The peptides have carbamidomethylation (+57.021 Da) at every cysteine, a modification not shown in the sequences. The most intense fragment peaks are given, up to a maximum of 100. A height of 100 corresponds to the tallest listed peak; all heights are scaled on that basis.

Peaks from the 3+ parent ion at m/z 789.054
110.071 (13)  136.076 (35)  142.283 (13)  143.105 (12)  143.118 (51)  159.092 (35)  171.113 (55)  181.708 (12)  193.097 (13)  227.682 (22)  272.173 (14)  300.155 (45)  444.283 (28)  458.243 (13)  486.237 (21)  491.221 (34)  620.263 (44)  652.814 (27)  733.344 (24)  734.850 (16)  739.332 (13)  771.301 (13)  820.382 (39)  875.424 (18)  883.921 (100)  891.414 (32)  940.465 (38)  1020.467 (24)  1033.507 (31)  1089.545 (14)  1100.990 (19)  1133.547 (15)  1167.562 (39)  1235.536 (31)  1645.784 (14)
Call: GLEWIGEIYHSGSTNYNPSLK
Match confidence: 90%
Mods: none | Formula: C107H157N27O34 | Theoretical neutral mass: 2364.1386 Da | Bonds covered: 7 of 20 | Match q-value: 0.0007 | Order taken from the database: G1-L2, G6-Y9, S11-N17, P18-K21
Assignments: 444.283 y4, 1167.562 y11, 652.814 y12++, 883.921 y16++, 940.465 y17++, 1033.507 y18++, 171.113 b2, 300.155 b3, 486.237 b4, 143.118 a2, 458.243 a4, 110.071 immonium H, 136.076 immonium Y, 159.092 immonium W

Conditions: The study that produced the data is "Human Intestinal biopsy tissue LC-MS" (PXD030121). The sample analysed here came from Homo sapiens. Protease for the digest: trypsin. The mass spectrometer used was Orbitrap Exploris 480, with HCD as the fragmentation method.